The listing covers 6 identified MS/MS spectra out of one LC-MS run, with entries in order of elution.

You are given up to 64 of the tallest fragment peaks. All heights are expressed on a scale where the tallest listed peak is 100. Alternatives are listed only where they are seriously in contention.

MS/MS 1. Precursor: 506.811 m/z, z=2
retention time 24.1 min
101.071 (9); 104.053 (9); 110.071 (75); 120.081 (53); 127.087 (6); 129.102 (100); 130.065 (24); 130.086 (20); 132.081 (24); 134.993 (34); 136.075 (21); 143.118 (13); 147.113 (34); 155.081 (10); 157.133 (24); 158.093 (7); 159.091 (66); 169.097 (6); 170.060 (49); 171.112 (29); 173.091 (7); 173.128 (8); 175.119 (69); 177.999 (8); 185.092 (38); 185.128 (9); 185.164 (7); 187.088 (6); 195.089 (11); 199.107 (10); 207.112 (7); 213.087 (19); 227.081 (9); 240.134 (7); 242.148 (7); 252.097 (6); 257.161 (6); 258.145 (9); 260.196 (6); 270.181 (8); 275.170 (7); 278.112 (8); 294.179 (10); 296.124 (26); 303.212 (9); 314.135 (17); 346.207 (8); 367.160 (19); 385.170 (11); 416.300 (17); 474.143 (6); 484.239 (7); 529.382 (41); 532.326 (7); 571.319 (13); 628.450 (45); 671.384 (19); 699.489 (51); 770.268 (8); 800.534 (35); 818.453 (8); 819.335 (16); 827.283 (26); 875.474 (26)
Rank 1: DPTAVLIKR (0.99)
Fragment matches: y1-NH3 158.093, y1 175.119, a2 185.092, b2 213.087, b3-H2O 296.124, y2 303.212, b3 314.135, b4-H2O 367.160, b4 385.170, y3 416.300, b5 484.239, y4 529.382, y5 628.450, y6 699.489, y7 800.534

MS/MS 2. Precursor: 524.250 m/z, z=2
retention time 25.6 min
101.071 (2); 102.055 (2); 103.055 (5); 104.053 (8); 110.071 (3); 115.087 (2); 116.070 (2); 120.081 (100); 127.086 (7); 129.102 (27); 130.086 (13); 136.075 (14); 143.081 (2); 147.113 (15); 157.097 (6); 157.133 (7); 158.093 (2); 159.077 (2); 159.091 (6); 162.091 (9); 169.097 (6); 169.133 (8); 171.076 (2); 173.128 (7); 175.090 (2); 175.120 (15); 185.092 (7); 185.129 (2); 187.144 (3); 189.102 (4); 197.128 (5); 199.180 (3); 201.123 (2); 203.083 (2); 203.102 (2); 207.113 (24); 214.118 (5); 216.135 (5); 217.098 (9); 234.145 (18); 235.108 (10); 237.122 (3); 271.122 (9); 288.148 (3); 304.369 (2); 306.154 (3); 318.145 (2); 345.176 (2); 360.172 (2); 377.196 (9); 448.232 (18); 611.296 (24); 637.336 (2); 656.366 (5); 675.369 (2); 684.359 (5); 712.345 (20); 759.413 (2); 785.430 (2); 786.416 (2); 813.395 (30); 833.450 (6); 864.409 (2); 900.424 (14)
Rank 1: FSTTYAAMR (0.99)
Fragment matches: imm M 104.053, internal-AA-CO 115.087, imm F 120.081, imm Y 136.075, internal-AA 143.081, y1-NH3 158.093, internal-AM-CO 175.090, y1 175.120, internal-TT-H2O 185.092, internal-AM 203.083, internal-TT 203.102, a2 207.113, b2-H2O 217.098, b2 235.108, y2-H2O 288.148, b3-H2O 318.145, y3-NH3 360.172, y3 377.196, y4 448.232, y5 611.296, y6 712.345, y7 813.395, y8 900.424

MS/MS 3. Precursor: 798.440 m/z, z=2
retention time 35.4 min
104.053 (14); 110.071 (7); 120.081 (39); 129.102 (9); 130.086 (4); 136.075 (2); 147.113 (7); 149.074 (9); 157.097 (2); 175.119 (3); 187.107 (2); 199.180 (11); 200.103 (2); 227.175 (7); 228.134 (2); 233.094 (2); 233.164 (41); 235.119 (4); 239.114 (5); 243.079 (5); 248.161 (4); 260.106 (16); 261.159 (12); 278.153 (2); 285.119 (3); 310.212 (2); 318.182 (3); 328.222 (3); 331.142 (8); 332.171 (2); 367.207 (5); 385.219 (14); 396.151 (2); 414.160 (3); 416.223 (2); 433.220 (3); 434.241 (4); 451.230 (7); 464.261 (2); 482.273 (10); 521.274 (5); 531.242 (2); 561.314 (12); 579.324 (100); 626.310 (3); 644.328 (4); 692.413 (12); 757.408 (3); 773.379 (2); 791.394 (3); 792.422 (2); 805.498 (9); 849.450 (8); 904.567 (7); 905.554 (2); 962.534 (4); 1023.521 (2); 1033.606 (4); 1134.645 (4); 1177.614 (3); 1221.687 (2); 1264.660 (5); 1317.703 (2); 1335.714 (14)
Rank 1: FLGGSTEVLLPPHTK (0.99)
Fragment matches: imm H 110.071, imm F 120.081, y1-H2O 129.102, y1-NH3 130.086, y1 147.113, internal-LL-CO 199.180, internal-LL 227.175, internal-LGG 228.134, a2 233.164, internal-PH 235.119, internal-HT 239.114, y2 248.161, b2 261.159, b3 318.182, internal-PPH 332.171, y3-H2O 367.207, y3 385.219, internal-PPHT 433.220, y4-H2O 464.261, y4 482.273, y5-H2O 561.314, y5 579.324, y6 692.413, b8-H2O 773.379, b8 791.394, y7 805.498, y8 904.567, y9 1033.606, y10 1134.645, y11 1221.687, y13-H2O 1317.703, y13 1335.714

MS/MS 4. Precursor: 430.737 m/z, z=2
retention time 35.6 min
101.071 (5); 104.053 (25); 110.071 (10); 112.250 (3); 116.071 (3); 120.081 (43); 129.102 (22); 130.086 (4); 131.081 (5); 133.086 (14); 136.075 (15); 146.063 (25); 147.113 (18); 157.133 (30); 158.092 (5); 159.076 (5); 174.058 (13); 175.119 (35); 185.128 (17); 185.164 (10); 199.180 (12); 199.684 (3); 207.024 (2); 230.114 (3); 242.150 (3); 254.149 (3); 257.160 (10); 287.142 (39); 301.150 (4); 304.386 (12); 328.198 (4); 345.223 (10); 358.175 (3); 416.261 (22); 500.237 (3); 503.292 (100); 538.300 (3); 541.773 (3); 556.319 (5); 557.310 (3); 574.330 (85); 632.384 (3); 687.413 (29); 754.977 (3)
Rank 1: [+42.0106]-MLASALGR (0.99)
Fragment matches: imm M 104.053, internal-AS-CO 131.081, a1 146.063, internal-LA-CO 157.133, y1-NH3 158.092, internal-AS 159.076, b1 174.058, y1 175.119, internal-LA 185.128, internal-ASA 230.114, internal-ALG 242.150, b2 287.142, y3-NH3 328.198, y3 345.223, b3 358.175, y4 416.261, y5 503.292, y6-H2O 556.319, y6 574.330, y7 687.413

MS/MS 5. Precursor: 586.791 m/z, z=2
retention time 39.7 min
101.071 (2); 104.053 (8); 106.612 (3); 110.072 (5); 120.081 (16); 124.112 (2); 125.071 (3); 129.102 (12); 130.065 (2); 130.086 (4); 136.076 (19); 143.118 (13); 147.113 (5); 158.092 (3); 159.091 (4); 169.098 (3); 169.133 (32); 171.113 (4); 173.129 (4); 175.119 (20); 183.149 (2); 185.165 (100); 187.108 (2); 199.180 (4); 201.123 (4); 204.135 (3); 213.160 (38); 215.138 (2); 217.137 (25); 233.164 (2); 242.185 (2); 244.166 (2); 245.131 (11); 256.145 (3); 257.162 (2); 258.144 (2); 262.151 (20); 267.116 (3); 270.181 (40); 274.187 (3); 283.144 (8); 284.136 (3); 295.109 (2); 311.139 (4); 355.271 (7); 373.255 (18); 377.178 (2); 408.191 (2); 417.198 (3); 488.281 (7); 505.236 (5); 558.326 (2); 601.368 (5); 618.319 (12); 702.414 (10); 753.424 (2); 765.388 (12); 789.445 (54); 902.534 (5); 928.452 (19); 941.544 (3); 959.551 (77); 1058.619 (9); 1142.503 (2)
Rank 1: LMYFLQDSR (0.99)
Fragment matches: imm Q 101.071, imm M 104.053, imm F 120.081, imm Y 136.076, y1-NH3 158.092, y1 175.119, a2 217.137, b2 245.131, y2 262.151, y3 377.178, b3 408.191, y4 505.236, y5 618.319, y6 765.388, y7 928.452

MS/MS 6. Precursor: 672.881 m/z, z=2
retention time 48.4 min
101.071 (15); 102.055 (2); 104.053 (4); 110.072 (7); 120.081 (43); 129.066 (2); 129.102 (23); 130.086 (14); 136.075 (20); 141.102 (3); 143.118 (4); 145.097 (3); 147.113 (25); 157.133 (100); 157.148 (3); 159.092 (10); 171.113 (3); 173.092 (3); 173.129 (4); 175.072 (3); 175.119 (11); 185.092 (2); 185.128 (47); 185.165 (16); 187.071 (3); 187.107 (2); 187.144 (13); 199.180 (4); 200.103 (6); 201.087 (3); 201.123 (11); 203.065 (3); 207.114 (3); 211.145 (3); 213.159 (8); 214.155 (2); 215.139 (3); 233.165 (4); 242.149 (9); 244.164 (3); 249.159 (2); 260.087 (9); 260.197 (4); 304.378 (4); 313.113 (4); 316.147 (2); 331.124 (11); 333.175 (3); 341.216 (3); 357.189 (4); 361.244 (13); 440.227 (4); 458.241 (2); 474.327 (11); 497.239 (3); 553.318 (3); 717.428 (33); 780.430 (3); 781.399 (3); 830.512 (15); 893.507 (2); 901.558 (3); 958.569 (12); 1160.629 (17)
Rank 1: ALSDGAIGWITLK (0.99)
Fragment matches: internal-GA-CO 101.071, internal-GA 129.066, y1-H2O 129.102, y1-NH3 130.086, internal-IG-CO 143.118, y1 147.113, a2 157.133, imm W 159.092, internal-IG 171.113, internal-LS-CO 173.129, internal-SD-CO 175.072, b2 185.128, internal-IT-CO 187.144, internal-LS 201.123, internal-SD 203.065, internal-IT 215.139, internal-GAI 242.149, a3 244.164, internal-SDG 260.087, y2 260.197, internal-LSD 316.147, internal-SDGA 331.124, internal-IGW 357.189, y3 361.244, internal-GWIT 458.241, y4 474.327, b6-H2O 497.239, y6 717.428, y7 830.512, y9 958.569, y11 1160.629

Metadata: The origin of the sample is Prorocentrum donghaiense. Metaproteomic comparison of field-collected cells of the bloom-forming marine dinoflagellate Prorocentrum donghaiense at non-bloom, mid-bloom and late-bloom stages, asking how high biomass growth is sustained under low CO2 and inorganic nutrients. The deposited runs appear to be high-pH fractions of peptide samples. Sample conditions: material: cells (field phytoplankton); setting: coastal sea, dinoflagellate bloom area; extract: tryptic peptides, high-pH reversed-phase fraction. The protease here was trypsin. Instrument: Q Exactive HF (fragmentation by HCD).